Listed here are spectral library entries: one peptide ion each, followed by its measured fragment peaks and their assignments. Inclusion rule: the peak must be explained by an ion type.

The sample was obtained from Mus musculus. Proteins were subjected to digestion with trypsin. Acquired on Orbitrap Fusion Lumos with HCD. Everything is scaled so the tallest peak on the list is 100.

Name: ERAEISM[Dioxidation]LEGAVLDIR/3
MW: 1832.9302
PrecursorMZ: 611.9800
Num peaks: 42
175.1177 9 y1
201.1222 2 internal IS
213.1581 2 internal VL
215.1378 5 internal EI-CO
228.1327 3 internal GAV
233.0574 3 internal SM[Dioxidation]-H2O
243.1324 7 internal EI
251.0679 5 internal SM[Dioxidation]
271.1746 3 y2-NH3
288.2013 85 y2
300.1541 4 internal LEG
346.1409 2 internal ISM[Dioxidation]-H2O
364.1511 2 internal ISM[Dioxidation]
386.2012 2 y3-NH3
403.2274 17 y3
416.1847 7 b7-H2O++
425.1893 5 b7++
486.2278 12 b4
499.2857 2 y4-NH3
516.3111 37 y4
546.2539 3 b9++
571.3167 3 a5
574.7637 3 b10++
599.3107 13 b5
615.3786 32 y5
668.3320 14 b6-H2O
686.3427 8 b6
686.4156 15 y6
743.4359 100 y7
821.3762 6 a7
831.3602 7 b7-H2O
849.3711 83 b7
854.4666 10 y8-H2O
872.4772 37 y8
934.4593 19 a8
962.4539 23 b8
985.5612 12 y9
1063.5011 2 a9
1091.4957 9 b9
1148.5165 9 b10
1191.5558 3 a11
1219.5524 12 b11
Chance of being right: 90%

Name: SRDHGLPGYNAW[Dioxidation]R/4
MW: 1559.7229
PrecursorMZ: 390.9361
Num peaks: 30
136.0748 100 Y immonium
155.0805 10 internal PG
158.0914 7 y1-NH3
175.1179 19 y1
248.6154 20 b4++
277.1260 59 b5++
333.6677 32 b6++
359.1654 8 b3
376.1595 29 y2-NH3
382.1939 6 b7++
393.1862 19 y2
410.7044 13 b8++
432.1859 3 internal PGYN
464.2227 35 y3
468.2281 3 a4
496.2239 6 b4
525.2500 5 a5
535.2351 3 b5-H2O
536.2194 3 b5-NH3
553.2447 61 b5
561.2386 48 y4-NH3
578.2647 21 y4
638.3331 64 a6
648.3171 3 b6-H2O
649.3029 5 b6-NH3
666.3277 90 b6
724.3003 5 y5-NH3
781.3233 2 y6-NH3
792.4056 7 a8
820.4005 14 b8
Chance of being right: 90%